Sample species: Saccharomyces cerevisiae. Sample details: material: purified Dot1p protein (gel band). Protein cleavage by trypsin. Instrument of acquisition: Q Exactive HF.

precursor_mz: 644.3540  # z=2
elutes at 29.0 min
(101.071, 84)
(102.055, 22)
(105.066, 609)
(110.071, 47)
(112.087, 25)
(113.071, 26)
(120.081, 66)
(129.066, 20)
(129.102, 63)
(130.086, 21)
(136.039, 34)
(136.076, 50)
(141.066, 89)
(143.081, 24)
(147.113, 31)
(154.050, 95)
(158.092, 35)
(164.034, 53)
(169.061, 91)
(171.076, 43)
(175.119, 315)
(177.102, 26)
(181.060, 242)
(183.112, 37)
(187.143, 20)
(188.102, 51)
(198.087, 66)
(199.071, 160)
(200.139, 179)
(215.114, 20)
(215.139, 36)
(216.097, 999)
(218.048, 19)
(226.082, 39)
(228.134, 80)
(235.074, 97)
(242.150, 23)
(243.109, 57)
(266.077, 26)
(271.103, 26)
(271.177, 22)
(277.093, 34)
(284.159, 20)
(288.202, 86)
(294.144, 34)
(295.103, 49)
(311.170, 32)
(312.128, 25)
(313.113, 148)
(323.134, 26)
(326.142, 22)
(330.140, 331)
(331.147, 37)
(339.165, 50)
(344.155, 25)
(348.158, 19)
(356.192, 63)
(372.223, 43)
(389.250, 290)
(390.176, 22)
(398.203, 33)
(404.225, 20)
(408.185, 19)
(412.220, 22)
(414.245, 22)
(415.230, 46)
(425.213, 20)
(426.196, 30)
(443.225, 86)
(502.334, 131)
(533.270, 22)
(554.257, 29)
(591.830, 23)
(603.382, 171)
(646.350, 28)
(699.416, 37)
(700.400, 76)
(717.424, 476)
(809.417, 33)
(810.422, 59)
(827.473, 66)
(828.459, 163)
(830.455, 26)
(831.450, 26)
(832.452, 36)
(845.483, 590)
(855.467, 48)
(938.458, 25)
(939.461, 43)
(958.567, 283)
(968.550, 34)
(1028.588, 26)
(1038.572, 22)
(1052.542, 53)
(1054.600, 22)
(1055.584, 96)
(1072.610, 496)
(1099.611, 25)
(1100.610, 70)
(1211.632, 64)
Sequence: SQNLQNTITLR (0.99)
Modified residues: none; Elemental formula: C53H94N18O19; Precursor error: -0.6 ppm; Bonds covered: 9 of 10; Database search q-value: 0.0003; From protein: Inactive deaminase YJL070C (YJL070C, P40361); Protein's organism: Saccharomyces cerevisiae; Neutral mass: 1286.693 Da
Fragment matches:
101.07 Imm-Q
112.09 Imm-R-NH3
158.09 y1-NH3
175.12 y1
187.14 int(TI-CO)
188.10 a2
198.09 b2-H2O
199.07 b2-NH3
200.14 int(NL-CO)
215.11 int(QN-CO)
215.14 int(TI)
216.10 b2
228.13 int(NL)
242.15 int(LQ)
243.11 int(QN)
271.18 y2-NH3
288.20 y2
312.13 b3-H2O
313.11 b3-NH3
330.14 b3
344.16 int(QNT)
356.19 int(QNL)
372.22 y3-NH3
389.25 y3
415.23 a4
425.21 b4-H2O
426.20 b4-NH3
443.23 b4
502.33 y4
554.26 b5-NH3
591.83 y10-H2O++
603.38 y5
699.42 y6-H2O
700.40 y6-NH3
717.42 y6
827.47 y7-H2O
828.46 y7-NH3
845.48 y7
958.57 y8
1054.60 y9-H2O
1055.58 y9-NH3
1072.61 y9